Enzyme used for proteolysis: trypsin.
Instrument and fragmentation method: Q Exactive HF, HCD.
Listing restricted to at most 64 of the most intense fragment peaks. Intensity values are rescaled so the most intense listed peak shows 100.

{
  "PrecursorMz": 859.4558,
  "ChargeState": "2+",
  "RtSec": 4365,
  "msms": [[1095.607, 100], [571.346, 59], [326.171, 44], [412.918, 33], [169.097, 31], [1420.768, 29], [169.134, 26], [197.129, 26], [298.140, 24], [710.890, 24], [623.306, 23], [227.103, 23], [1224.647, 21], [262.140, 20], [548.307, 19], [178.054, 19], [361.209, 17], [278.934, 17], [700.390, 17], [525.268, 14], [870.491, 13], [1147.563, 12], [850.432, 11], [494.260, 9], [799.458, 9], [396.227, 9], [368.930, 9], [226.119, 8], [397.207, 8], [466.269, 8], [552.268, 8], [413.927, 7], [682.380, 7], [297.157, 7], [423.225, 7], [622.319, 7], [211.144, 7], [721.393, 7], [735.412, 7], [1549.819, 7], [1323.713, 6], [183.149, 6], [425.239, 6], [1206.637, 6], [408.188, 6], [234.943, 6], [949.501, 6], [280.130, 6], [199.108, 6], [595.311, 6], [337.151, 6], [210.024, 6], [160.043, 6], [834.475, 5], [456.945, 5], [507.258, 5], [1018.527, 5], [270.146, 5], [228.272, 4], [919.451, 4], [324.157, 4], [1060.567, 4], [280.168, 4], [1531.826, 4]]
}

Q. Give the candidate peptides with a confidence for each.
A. APEPVEPQAVEPIVDK
ID confidence: 0.99

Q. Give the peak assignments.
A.
- b2+, 169.097
- PV-CO internal, 169.134
- PI-CO internal, 183.149
- PV internal, 197.129
- PE-CO internal, 199.108
- PI internal, 211.144
- PQ internal, 226.119
- PE internal, 227.103
- y2+, 262.140
- a3+, 270.146
- b3-H2O+, 280.130
- PQA internal, 297.157
- b3+, 298.140
- PEP internal, 324.157
- EPV internal, 326.171
- y3+, 361.209
- PQAV internal, 396.227
- AVEP internal, 397.207
- PEPV internal, 423.225
- PIVD internal, 425.239
- a5+, 466.269
- b5+, 494.260
- PQAVE internal, 525.268
- y10++, 548.307
- PEPVE internal, 552.268
- y5+, 571.346
- a6+, 595.311
- PVEPQA internal, 622.319
- b6+, 623.306
- y6-H2O+, 682.380
- y6+, 700.390
- y13++, 710.890
- y7+, 799.458
- y8+, 870.491
- b9+, 919.451
- b10+, 1018.527
- y10+, 1095.607
- b11+, 1147.563
- y11-H2O+, 1206.637
- y11+, 1224.647
- y12+, 1323.713
- y13+, 1420.768
- y14+, 1549.819

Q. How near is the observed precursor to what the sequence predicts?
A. m/z (calc) = 859.4540; error = +2.1 ppm.